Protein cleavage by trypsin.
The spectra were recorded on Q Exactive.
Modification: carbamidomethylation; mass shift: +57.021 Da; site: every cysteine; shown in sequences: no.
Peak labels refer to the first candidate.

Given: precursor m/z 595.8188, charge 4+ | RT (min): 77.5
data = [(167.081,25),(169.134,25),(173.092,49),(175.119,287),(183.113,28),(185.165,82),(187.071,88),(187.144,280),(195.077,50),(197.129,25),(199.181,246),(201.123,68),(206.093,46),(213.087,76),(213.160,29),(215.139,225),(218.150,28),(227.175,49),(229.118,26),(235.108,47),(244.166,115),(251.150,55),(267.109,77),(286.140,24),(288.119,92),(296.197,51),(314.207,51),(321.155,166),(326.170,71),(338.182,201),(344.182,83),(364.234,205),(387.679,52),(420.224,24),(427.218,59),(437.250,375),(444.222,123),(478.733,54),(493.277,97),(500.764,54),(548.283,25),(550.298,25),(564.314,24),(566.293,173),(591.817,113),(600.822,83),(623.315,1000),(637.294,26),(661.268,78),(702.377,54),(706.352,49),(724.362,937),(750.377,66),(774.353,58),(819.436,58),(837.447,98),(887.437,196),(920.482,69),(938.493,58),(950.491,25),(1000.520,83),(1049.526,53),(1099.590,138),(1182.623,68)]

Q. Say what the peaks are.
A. 175.119 y1 +R, 338.182 y2 +Y, 437.250 y3 +V, 566.293 y4 +E, 623.315 y5 +G, 724.362 y6 +T, 837.447 y7 +L, 938.493 y8 +T, 227.175 b2 +IL, 364.234 b3 +H, 493.277 b4 +E, 564.314 b5 +A, 750.377 b7 +EG, 887.437 b8 +H, 444.222 b8^2, 1000.520 b9 +I, 500.764 b9^2, 1099.590 b10 +V, 550.298 b10^2, 600.822 b11^2 +T, 321.155 y2-17, 420.224 y3-17, 548.283 y4-18, 706.352 y6-18, 819.436 y7-18, 920.482 y8-18, 1049.526 y9-18, 1182.623 b11-18, 591.817 b11-18^2, 199.181 a2, 183.113 internal-VT-18, 185.165 internal-IV-28, 187.071 internal-EG, 187.144 internal-TL-28, 197.129 internal-TL-18, 201.123 internal-VT, 213.160 internal-IV, 215.139 internal-TL, 229.118 internal-EV, 251.150 internal-LH, 267.109 internal-HE, 286.140 internal-GEV, 288.119 internal-TGE, 296.197 internal-IVT-18, 314.207 internal-IVT, 326.170 internal-TLE-18, 344.182 internal-TLE

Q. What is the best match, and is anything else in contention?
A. ILHEAEGHIVTLETLTGEVYR
Estimated confidence: very high, 99%

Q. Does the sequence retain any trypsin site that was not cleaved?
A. Zero missed sites.